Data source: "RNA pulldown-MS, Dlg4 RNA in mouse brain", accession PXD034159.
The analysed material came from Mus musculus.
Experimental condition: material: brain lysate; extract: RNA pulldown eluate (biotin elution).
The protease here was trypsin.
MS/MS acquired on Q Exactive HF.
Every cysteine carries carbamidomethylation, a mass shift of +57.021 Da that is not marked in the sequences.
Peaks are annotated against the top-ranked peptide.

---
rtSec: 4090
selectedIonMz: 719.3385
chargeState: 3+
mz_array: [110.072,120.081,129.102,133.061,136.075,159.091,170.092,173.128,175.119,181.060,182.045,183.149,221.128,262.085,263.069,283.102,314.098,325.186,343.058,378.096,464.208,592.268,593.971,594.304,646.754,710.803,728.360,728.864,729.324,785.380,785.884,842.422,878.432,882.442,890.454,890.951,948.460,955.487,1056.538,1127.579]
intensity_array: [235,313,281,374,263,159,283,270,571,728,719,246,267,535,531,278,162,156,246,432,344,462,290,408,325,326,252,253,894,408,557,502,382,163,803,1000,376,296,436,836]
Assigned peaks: 110.072 = Imm-H, 175.119 = y1, 262.085 = b2, 263.069 = internal M(+15.99)D, 325.186 = internal PLN, 464.208 = y4, 592.268 = y5, 593.971 = y16^3+, 594.304 = y16^3+ 13C, 728.360 = y13^2+, 728.864 = y13^2+ 13C, 729.324 = y6, 785.380 = y14^2+, 785.884 = y14^2+ 13C, 890.454 = y16^2+, 890.951 = y16^2+ 13C, 955.487 = y8, 1056.538 = y9, 1127.579 = y10
Best candidate: NM(+15.99)DPLNDNVATLLHQSSDR 99%
Modifications: oxidation on M2; Formula: C87H142N28O34S; Calculated monoisotopic mass: 2154.9964 Da; Mass error: -1.3 ppm; Intensity explained: 57%; Backbone bonds with an ion: 11 of 18; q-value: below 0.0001; Protein match: Myosin-10 (Myh10, Q61879); Organism: Mus musculus; Neutral mass: 2154.994 Da